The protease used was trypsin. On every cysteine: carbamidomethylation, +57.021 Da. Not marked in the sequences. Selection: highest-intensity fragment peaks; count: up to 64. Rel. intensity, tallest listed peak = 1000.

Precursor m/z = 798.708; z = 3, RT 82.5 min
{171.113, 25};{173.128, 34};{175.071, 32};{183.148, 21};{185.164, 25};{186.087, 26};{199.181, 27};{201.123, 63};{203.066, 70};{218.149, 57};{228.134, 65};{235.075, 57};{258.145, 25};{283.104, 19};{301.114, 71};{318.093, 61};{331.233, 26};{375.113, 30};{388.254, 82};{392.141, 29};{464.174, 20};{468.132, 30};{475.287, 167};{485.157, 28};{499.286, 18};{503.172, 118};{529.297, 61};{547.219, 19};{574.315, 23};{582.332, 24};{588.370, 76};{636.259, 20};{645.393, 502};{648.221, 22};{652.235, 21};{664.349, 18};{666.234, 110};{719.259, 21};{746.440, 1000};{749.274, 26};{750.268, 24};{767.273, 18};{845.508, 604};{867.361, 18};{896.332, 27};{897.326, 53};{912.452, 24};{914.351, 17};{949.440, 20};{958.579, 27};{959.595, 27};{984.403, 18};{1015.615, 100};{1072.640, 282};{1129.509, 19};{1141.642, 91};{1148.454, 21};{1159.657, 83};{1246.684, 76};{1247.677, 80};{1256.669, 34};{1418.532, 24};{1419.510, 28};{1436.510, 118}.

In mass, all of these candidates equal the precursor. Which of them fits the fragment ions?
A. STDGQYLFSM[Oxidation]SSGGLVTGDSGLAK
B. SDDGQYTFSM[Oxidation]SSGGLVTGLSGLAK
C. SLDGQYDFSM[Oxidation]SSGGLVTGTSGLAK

Pick B, SDDGQYTFSM[Oxidation]SSGGLVTGLSGLAK. Looking at matched b and y ions, we get 4 for A, 21 for B and 6 for C.

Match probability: 0.99
Peak identities: 218.149: y2, 331.233: y3, 388.254: y4, 475.287: y5, 588.370: y6, 645.393: y7, 746.440: y8, 845.508: y9, 958.579: y10, 1015.615: y11, 1072.640: y12, 1159.657: y13, 1246.684: y14, 203.066: b2, 318.093: b3, 375.113: b4, 503.172: b5, 666.234: b6, 767.273: b7, 914.351: b8, 1436.510: b14, 201.123: y2-NH3, 1141.642: y13-H2O, 485.157: b5-H2O, 648.221: b6-H2O, 749.274: b7-H2O, 896.332: b8-H2O, 897.326: b8-NH3, 1418.532: b14-H2O, 1419.510: b14-NH3, 175.071: a2, 171.113: GL internal, 186.087: GQ internal, 228.134: GGL internal, 235.075: SM[Oxidation] internal, 258.145: VTG internal, 301.114: DGQ internal, 464.174: DGQY internal, 1247.677: y14 M+1